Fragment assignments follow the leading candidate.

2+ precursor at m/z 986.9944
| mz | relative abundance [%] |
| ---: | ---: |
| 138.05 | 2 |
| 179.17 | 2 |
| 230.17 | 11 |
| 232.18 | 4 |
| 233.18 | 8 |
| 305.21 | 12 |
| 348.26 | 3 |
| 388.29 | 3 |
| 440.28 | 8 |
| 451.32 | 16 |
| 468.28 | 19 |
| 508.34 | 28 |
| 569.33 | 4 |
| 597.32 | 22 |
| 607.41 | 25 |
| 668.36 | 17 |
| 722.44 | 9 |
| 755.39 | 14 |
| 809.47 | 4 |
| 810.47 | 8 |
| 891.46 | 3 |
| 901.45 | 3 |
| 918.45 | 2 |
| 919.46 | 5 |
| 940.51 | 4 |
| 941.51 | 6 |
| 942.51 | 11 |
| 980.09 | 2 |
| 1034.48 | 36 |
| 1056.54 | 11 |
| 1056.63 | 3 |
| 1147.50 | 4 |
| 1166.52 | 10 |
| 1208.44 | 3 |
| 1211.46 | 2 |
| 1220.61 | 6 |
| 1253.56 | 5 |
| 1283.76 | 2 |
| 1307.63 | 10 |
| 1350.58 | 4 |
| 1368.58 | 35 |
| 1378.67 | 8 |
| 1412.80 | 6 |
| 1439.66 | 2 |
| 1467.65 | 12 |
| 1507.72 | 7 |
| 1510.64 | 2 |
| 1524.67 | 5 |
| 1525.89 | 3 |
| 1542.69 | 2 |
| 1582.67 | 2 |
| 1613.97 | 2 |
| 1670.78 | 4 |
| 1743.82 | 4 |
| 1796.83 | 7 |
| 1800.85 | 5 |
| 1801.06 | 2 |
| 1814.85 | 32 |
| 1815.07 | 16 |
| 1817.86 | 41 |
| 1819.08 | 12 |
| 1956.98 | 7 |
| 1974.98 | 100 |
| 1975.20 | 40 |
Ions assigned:
* 508.34 = y2
* 607.41 = y3
* 597.32 = b2
* 468.28 = b1
* 668.36 = b3
* 451.32 = y1
* 755.39 = b4
* 305.21 = whole tag
* 722.44 = y4
* 440.28 = a1
* 809.47 = y5
* 940.51 = y6
* 569.33 = a2
* 918.45 = b5
Suggested sequence: (tmtpro)-YEASYDMSDVGK(tmtpro)
Est. probability: 99%
Calculated monoisotopic mass: 1971.9745 Da; Share of listed intensity explained: 26%; Cleavages seen: 11 of 11; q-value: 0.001; Source protein: ATP-dependent 6-phosphofructokinase, platelet type (Pfkp, P47860); Order not fixed by the main ion series: none

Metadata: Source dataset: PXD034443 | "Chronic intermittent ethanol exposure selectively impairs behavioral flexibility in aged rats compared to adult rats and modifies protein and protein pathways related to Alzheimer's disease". Organism(s): Rattus norvegicus. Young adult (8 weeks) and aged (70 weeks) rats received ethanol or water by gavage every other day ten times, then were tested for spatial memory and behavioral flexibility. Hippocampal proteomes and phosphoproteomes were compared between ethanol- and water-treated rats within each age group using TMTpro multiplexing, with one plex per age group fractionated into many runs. Sample conditions: material: hippocampus; time: aged (70 weeks old at start); tmt mix: ethanol gavage and water gavage rats; fraction: 19. Proteins were digested with trypsin. What were the spectra measured on? Q Exactive HF.